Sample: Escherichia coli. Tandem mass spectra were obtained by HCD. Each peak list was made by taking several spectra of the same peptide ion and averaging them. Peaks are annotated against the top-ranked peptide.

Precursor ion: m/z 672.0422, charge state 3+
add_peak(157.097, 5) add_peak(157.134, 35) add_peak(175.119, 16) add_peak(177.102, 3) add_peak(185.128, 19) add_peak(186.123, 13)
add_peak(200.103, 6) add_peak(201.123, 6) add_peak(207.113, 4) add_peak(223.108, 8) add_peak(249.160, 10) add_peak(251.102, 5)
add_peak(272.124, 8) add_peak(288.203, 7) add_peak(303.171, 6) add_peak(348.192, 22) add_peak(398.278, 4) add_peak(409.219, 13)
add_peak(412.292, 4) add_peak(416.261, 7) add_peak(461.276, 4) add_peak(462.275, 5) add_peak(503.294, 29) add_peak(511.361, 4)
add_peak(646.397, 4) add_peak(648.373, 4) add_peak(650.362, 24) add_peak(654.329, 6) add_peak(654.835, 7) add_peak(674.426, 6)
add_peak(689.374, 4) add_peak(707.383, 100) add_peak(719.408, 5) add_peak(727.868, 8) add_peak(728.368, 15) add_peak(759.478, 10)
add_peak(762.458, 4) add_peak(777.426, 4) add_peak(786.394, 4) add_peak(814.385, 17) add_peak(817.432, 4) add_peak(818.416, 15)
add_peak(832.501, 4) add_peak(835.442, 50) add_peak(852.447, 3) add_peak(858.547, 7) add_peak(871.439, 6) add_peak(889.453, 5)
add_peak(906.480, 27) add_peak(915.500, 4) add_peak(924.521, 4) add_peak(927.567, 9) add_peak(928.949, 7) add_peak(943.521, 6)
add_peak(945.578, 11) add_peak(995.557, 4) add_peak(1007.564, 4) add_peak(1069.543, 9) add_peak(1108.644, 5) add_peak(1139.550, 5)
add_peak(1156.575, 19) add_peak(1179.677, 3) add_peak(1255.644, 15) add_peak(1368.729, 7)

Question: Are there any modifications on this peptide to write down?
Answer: The answer is no.

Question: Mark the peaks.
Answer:
| m/z | ion |
|---|---|
| 175.119 | y(1) |
| 288.203 | y(2) |
| 416.261 | y(3) |
| 503.294 | y(4) |
| 650.362 | y(5) |
| 707.383 | y(6) |
| 835.442 | y(7) |
| 906.480 | y(8) |
| 1069.543 | y(9) |
| 1156.575 | y(10) |
| 1255.644 | y(11) |
| 1368.729 | y(12) |
| 777.426 | y(14)(2+) |
| 915.500 | y(16)(2+) |
| 648.373 | y(17)(3+) |
| 185.128 | b(2) |
| 348.192 | b(3) |
| 461.276 | b(4) |
| 646.397 | b(6) |
| 759.478 | b(7) |
| 858.547 | b(8) |
| 945.578 | b(9) |
| 1108.644 | b(10) |
| 1179.677 | b(11) |
| 689.374 | y(6)-H2O |
| 817.432 | y(7)-H2O |
| 818.416 | y(7)-NH3 |
| 409.219 | y(7)-H2O(2+) |
| 889.453 | y(8)-NH3 |
| 1139.550 | y(10)-NH3 |
| 927.567 | b(9)-H2O |
| 157.134 | a(2) |
| 1007.564 | precursor(2+) |
| 186.123 | internal-GK |
| 200.103 | internal-AQ |
| 223.108 | internal-SY-CO |
| 251.102 | internal-SY |
| 398.278 | internal-GKIV |
| 412.292 | internal-LGKI |
| 462.275 | internal-YLGK |

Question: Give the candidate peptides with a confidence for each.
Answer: ALYLGKIVSYAQGFSQLR
Match confidence: 0.99